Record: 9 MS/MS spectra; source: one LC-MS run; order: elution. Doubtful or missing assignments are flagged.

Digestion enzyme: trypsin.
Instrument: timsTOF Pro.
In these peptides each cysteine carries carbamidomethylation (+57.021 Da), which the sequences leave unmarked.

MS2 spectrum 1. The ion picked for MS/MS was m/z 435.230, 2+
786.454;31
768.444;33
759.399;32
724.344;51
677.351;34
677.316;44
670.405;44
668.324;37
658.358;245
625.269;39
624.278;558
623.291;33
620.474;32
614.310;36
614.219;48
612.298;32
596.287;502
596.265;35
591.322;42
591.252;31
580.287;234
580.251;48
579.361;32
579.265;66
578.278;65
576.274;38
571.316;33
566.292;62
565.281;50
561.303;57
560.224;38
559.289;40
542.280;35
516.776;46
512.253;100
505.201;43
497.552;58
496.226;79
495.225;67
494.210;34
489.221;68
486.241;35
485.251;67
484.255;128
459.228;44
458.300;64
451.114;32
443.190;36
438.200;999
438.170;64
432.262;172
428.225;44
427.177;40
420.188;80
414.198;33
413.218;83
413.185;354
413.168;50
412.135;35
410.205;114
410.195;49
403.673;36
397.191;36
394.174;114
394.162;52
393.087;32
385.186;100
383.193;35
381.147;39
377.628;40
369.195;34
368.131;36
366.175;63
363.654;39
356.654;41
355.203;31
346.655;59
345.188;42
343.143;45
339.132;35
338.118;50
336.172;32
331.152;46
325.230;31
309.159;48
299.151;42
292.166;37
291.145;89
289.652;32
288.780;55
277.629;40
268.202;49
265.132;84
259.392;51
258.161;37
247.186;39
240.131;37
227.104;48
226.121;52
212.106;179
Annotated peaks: 432.26 (y_3); 561.30 (y_4); 658.36 (y_5); 212.11 (b_2); 309.16 (b_3); 438.20 (b_4); 624.28 (b_5); 291.15 (b_3-H2O); 420.19 (b_4-H2O); 410.21 (a_4); 596.29 (a_5); 413.19 (internal PEW); 512.25 (internal PEWV)
Potential peptides:
#1 QT(-h2o)PEWVK - likely

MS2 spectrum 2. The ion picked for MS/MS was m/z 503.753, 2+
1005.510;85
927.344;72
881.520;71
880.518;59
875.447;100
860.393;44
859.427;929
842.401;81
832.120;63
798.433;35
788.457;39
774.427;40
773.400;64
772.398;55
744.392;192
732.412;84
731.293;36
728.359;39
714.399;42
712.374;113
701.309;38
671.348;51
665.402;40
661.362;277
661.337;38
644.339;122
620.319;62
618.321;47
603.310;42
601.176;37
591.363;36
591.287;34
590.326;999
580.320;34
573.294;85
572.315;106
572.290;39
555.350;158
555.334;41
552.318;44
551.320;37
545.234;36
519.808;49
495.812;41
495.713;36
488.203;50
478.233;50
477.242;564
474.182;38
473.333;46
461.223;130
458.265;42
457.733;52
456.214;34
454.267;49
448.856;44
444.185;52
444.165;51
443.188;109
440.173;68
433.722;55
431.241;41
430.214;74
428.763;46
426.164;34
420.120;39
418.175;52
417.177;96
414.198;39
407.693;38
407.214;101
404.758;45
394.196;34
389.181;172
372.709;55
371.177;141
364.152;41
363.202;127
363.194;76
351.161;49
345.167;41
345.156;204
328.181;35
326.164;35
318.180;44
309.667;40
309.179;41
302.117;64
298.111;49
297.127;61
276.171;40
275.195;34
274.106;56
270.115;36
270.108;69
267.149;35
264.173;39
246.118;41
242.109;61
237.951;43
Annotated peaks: 276.17 (y_2); 363.20 (y_3); 477.24 (y_4); 590.33 (y_5); 661.36 (y_6); 744.39 (y_7); 372.71 (y_7²⁺); 859.43 (y_8); 430.21 (y_8²⁺); 417.18 (b_4); 572.32 (y_5-H2O); 573.29 (y_5-NH3); 644.34 (y_6-NH3); 842.40 (y_8-NH3); 389.18 (a_4); 270.11 (internal DT(-h2o)A)
Potential peptides:
#1 FDT(-h2o)AINSTR - very likely
Order taken from the database: T8-R9

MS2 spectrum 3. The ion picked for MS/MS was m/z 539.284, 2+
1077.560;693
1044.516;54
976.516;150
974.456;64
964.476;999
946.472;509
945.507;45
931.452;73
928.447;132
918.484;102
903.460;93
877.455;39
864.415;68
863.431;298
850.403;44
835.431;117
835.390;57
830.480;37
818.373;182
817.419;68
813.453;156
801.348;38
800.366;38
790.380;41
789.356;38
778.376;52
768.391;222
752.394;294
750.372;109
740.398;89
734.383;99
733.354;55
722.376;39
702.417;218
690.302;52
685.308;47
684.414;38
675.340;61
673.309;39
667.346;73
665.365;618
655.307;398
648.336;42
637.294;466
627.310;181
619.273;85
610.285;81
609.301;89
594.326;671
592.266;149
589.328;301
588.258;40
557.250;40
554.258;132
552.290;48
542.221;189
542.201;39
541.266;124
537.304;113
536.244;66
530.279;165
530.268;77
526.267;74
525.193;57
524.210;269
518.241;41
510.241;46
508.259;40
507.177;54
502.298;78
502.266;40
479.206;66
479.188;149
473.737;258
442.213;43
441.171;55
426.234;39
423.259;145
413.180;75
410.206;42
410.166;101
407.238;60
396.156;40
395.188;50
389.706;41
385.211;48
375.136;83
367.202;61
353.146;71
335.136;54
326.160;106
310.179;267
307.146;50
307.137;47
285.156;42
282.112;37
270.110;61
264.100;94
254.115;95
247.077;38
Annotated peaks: 310.18 (y_2); 423.26 (y_3); 537.30 (y_4); 594.33 (y_5); 665.37 (y_6); 752.39 (y_7); 835.43 (y_8); 964.48 (y_9); 541.27 (b_6); 655.31 (b_7); 768.39 (b_8); 931.45 (b_9); 648.34 (y_6-NH3); 734.38 (y_7-H2O); 817.42 (y_8-H2O); 946.47 (y_9-H2O); 473.74 (y_9-H2O²⁺); 395.19 (b_4-H2O); 637.29 (b_7-H2O); 750.37 (b_8-H2O); 627.31 (a_7); 740.40 (a_8); 903.46 (a_9); 530.28 (precursor-H2O²⁺); 1077.56 (precursor); 285.16 (internal GNL)
Potential peptides:
#1 LET(-h2o)SAGNLYK - likely
#2 LE(-h2o)TSAGNLYK - long shot
The fragments leave the site open.

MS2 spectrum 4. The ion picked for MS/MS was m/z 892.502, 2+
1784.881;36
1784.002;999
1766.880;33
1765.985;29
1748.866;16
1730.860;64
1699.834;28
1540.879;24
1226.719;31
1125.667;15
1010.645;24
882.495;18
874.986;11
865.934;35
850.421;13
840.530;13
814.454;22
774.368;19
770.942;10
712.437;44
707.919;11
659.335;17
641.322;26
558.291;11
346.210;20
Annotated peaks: 346.21 (y_4); 712.44 (y_8); 840.53 (y_9); 1010.65 (y_11); 1125.67 (y_12); 1226.72 (y_13); 1540.88 (y_16); 770.94 (y_16²⁺); 814.45 (y_17²⁺); 558.29 (b_6); 659.34 (b_7); 774.37 (b_8); 641.32 (b_7-H2O); 1784.00 (precursor)
Potential peptides:
#1 GVSQSVTN(deam)GLKPAVVGAAK - very likely
Order taken from the database: G1-V2, Q4-V6, G9-L10, P12-V15, G16-K19

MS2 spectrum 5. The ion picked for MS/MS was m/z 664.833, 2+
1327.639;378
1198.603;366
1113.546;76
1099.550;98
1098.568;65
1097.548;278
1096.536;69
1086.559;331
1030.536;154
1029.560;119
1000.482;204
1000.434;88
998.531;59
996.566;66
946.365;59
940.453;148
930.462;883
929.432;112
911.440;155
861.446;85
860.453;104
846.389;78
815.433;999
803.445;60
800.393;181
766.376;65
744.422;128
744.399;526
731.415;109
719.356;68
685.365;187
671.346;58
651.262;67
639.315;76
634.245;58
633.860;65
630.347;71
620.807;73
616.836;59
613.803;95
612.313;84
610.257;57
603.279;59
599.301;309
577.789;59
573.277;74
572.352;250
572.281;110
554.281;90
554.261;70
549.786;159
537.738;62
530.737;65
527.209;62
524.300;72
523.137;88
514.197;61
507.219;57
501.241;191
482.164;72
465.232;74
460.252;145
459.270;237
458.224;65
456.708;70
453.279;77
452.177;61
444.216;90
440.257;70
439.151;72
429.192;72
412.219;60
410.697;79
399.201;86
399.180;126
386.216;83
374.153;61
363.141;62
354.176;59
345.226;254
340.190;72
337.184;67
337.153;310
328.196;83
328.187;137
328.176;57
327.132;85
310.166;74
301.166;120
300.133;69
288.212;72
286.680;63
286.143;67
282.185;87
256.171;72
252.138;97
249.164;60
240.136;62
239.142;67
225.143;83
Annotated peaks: 386.22 (y_3); 501.24 (y_4); 572.28 (y_5); 685.37 (y_6); 800.39 (y_7); 929.43 (y_8); 1000.48 (y_9); 1113.55 (y_10); 328.19 (b_3); 554.26 (y_5-H2O); 456.71 (y_8-NH3²⁺); 1096.54 (y_10-NH3); 1097.55 (y_10-NH3 isotope)
Potential peptides:
#1 VDLAEDLADPNR picked at isotope +1 - very likely
Order taken from the database: V1-D2, P10-R12

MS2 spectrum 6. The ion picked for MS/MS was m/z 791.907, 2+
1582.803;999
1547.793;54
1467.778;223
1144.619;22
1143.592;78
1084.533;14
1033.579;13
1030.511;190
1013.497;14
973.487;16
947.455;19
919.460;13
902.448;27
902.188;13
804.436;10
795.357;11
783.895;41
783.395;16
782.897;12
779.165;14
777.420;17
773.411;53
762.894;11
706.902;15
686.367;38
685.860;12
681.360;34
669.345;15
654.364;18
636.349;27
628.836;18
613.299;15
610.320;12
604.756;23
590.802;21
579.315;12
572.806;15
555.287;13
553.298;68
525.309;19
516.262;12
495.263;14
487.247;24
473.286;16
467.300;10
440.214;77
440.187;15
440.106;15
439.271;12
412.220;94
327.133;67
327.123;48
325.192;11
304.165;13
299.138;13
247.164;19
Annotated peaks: 473.29 (y_4); 636.35 (y_5); 773.41 (y_6); 902.45 (y_7); 973.49 (y_8); 487.25 (y_8²⁺); 1030.51 (y_9); 1143.59 (y_10); 628.84 (y_11²⁺); 685.86 (y_12²⁺); 1467.78 (y_13); 327.13 (b_3); 440.21 (b_4); 553.30 (b_5); 610.32 (b_6); 681.36 (b_7); 947.46 (b_9); 1013.50 (y_9-NH3); 299.14 (a_3); 412.22 (a_4); 919.46 (a_9); 782.90 (precursor-H2O²⁺); 783.40 (precursor-NH3²⁺); 1582.80 (precursor)
Potential peptides:
#1 DPNIIGAEHYNIAR - near certain
Order taken from the database: N11-R14

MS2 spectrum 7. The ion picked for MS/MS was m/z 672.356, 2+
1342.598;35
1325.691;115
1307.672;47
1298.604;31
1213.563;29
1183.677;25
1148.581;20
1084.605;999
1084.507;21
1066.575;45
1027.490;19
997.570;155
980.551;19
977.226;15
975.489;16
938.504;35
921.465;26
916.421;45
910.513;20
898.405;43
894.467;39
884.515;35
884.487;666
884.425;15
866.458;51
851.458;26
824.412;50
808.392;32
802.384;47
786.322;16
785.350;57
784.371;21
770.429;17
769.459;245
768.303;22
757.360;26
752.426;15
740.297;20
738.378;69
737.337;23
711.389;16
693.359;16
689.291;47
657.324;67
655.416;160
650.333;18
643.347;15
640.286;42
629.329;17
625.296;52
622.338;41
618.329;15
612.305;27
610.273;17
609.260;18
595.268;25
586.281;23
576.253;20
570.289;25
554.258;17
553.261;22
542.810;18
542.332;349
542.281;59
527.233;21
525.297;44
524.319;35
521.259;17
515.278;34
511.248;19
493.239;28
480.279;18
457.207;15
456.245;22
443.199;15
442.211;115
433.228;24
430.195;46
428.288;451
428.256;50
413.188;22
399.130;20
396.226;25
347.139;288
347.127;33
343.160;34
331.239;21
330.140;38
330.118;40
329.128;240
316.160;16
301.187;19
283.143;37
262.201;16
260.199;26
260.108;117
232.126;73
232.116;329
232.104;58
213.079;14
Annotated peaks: -
Potential peptides: unidentified

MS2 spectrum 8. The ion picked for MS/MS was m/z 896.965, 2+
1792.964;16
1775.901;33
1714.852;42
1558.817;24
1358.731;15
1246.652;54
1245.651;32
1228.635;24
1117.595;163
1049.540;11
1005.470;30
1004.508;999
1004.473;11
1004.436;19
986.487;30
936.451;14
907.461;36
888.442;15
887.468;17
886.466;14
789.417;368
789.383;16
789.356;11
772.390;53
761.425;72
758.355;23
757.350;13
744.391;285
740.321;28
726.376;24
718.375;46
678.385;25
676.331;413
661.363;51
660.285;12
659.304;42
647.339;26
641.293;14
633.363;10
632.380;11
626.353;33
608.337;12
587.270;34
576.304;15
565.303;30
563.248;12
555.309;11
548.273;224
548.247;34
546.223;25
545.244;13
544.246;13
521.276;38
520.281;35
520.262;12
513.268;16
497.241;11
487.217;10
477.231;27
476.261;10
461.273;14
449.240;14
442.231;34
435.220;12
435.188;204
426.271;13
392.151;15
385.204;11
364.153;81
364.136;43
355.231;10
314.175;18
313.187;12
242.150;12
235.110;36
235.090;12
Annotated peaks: 461.27 (y_4); 576.30 (y_5); 647.34 (y_6); 744.39 (y_7); 907.46 (y_8); 1004.51 (y_9); 1117.60 (y_10); 1245.65 (y_11); 1358.73 (y_12); 1558.82 (y_14); 235.11 (b_2); 435.19 (b_4); 548.27 (b_5); 676.33 (b_6); 789.42 (b_7); 886.47 (b_8); 1049.54 (b_9); 726.38 (y_7-H2O); 986.49 (y_9-H2O); 1228.64 (y_11-NH3); 659.30 (b_6-NH3); 772.39 (b_7-NH3); 520.28 (a_5); 761.43 (a_7); 888.44 (precursor-NH3²⁺); 242.15 (internal LQ); 314.18 (internal E(me)GL); 364.15 (internal YE(me)G); 442.23 (internal E(me)GLQ); 544.25 (internal PYPAD)
Potential peptides:
#1 AYE(me)GLQIPYPADNVTK - toss-up

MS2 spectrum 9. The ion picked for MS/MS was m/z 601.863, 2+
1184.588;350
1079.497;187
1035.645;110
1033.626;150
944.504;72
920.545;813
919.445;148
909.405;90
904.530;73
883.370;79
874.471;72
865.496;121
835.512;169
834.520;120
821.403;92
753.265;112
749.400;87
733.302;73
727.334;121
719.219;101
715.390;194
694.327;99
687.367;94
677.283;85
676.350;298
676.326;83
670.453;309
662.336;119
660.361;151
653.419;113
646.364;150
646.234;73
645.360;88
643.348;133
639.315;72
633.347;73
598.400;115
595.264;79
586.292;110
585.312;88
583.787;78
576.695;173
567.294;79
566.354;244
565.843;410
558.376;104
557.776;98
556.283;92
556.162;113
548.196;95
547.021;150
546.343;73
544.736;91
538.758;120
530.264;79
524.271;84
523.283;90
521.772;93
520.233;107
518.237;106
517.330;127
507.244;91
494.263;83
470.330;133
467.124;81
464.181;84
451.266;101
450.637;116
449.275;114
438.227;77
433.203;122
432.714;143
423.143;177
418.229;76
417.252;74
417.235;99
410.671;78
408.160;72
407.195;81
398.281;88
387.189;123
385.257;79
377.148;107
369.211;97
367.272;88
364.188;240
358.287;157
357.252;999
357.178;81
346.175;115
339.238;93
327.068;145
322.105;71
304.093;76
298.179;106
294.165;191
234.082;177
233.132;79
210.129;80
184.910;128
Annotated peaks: 357.25 (y_3); 470.33 (y_4); 670.45 (y_6); 920.55 (y_8); 1033.63 (y_9); 565.84 (y_10²⁺); 369.21 (b_4); 645.36 (b_6); 339.24 (y_3-H2O); 653.42 (y_6-NH3); 346.18 (internal ISY-H2O); 364.19 (internal ISY); 646.36 (b_6 isotope)
Potential peptides:
#1 APISYLSIPIK picked at isotope +1 - very likely
Source protein: Uncharacterized protein (PBANKA_1034500, A0A509ANQ5)
Organism: Plasmodium berghei
Order taken from the database: P9-K11